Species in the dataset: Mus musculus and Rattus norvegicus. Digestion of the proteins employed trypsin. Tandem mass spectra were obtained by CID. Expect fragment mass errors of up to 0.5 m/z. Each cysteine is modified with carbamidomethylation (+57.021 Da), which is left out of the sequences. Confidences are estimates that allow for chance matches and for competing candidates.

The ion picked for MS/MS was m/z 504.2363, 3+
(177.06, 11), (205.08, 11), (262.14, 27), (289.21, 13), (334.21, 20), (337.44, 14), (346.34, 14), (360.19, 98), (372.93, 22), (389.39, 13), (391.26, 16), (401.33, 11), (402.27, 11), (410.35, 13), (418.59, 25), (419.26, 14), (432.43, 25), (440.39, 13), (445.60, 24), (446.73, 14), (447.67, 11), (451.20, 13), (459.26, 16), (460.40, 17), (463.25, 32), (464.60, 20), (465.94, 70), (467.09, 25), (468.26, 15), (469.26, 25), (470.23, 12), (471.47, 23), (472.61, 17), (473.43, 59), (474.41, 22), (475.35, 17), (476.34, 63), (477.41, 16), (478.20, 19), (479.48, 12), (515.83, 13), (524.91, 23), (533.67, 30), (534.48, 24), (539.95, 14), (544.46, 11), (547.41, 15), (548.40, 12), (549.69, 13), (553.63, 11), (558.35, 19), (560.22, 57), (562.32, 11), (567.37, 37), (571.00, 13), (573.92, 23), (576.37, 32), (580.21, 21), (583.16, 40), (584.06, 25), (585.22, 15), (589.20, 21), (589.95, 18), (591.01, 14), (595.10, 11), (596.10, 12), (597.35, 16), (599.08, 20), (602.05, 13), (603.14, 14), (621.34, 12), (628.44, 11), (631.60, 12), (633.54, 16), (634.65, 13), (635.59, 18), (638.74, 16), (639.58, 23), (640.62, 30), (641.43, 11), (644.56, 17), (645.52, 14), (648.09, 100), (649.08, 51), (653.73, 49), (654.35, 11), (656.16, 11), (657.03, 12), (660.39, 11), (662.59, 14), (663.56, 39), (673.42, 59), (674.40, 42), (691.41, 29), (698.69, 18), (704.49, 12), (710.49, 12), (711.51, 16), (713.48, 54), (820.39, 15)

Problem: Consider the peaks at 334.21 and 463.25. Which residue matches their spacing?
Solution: It works out to 129.04, which fits glutamate (E) (residue mass 129.04).

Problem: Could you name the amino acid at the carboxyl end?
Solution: It is arginine (R).

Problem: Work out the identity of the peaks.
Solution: 360.19 y3, 473.43 y4, 560.22 y5, 691.41 y6, 410.35 y7++, 524.91 y10++, 653.73 y12++, 205.08 b2, 334.21 b3, 463.25 b4, 621.34 b6, 820.39 b8, 476.34 b9++, 576.37 b11++, 567.37 b11-H2O++, 474.41 y4 iso1

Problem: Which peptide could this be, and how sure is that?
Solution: GFEEGTAQMSLGQR
Confidence: firm

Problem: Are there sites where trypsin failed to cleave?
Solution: There are none.

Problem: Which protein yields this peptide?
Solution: Peptidyl-prolyl cis-trans isomerase FKBP1B (Fkbp1b, Q9Z2I2, Mus musculus), residues 59 to 72.

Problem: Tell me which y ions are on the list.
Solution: y3, y4, y5, y6, y7, y10 and y12.

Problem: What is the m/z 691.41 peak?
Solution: m/z 691.41 = y6; the last 6 residues (MSLGQR), charge 1+.